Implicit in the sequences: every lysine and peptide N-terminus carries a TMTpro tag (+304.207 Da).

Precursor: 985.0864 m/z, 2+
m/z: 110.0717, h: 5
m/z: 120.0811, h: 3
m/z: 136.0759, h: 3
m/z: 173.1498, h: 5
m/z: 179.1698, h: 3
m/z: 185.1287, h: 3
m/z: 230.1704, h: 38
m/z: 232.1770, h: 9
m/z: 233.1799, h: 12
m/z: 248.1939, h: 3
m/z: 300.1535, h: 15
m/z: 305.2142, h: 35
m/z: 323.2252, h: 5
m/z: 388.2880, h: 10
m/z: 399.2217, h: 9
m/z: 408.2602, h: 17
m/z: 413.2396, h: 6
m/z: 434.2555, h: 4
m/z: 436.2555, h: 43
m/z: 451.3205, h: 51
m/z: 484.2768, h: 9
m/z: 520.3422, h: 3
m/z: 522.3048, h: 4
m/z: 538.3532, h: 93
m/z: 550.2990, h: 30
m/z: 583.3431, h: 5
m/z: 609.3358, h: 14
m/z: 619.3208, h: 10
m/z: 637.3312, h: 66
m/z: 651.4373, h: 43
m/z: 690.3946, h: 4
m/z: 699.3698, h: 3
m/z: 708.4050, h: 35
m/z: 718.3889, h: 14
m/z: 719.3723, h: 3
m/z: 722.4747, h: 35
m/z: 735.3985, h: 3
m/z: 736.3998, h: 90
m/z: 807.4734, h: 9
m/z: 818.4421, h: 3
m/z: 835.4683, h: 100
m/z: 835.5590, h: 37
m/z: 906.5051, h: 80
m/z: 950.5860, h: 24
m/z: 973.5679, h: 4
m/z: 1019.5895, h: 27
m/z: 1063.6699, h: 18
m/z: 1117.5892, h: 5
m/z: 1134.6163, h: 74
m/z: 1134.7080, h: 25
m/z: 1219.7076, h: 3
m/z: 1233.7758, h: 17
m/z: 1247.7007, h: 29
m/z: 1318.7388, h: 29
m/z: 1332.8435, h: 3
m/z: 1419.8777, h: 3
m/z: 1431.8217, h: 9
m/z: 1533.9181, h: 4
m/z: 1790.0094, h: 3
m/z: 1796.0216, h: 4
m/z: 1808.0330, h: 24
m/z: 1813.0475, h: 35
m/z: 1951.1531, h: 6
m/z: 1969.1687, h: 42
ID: MNSVVALDLAISK
Match probability: 0.99
Calculated mass: 1968.1575 Da
Mass error: +0.4 ppm
Matched intensity: 85%
From protein: Nidogen-1 (NID1, P14543)
Measured neutral mass: 1968.158 Da
Matched peaks: 835.47 is b5, 538.35 is y2, 736.40 is b4, 906.51 is b6, 1134.62 is b8, 637.33 is b3, 451.32 is y1, 651.44 is y3, 436.26 is b1, 1969.17 is parent, 835.56 is y5, 305.21 is tag ion, 722.47 is y4, 708.41 is a4, 550.30 is b2, 1318.74 is b10, 1247.70 is b9, 1019.59 is b7, 1134.71 is y8, 950.59 is y6, 1063.67 is y7, 1233.78 is y9, 408.26 is a1, 300.15 is int(ALD), 718.39 is b4-H2O, 609.34 is a3, 619.32 is b3-H2O, 1431.82 is b11, 807.47 is a5, 399.22 is int(VALD), 413.24 is int(ALDL), 1117.59 is b8-NH3, 522.30 is a2, 1533.92 is y12, 1219.71 is a9, 1419.88 is y11, 520.34 is y2-H2O, 818.44 is b5-NH3, 719.37 is b4-NH3, 1332.84 is y10, 185.13 is int(AL)

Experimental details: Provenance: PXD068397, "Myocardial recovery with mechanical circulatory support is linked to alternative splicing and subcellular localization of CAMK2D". Biological source: Homo sapiens. Protease: trypsin. Which instrument? Q Exactive HF-X. Charge deconvolution was applied to those fragments whose charge was readable.